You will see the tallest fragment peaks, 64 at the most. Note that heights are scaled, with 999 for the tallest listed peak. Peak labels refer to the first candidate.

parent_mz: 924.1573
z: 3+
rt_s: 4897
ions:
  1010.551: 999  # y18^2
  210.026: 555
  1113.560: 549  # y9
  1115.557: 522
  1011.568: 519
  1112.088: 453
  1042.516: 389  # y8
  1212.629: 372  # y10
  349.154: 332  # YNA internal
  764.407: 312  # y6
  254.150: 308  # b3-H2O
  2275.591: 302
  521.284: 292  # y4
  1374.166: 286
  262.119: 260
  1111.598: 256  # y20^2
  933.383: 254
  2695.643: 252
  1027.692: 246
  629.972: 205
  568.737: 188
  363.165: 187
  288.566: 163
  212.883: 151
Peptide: ASIYNAMPLAGVEKLVAFMKDFQAR
Certainty: highly likely
Elemental formula: C126H200N32O34S2; Precursor mass error: +5.6 ppm; Intensity explained: 46%; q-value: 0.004

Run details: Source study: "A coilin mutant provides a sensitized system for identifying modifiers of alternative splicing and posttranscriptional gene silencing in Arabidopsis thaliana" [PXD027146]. Sample origin: Arabidopsis thaliana. The digesting enzyme was trypsin. Fragment spectra were generated by HCD and measured on Q Exactive.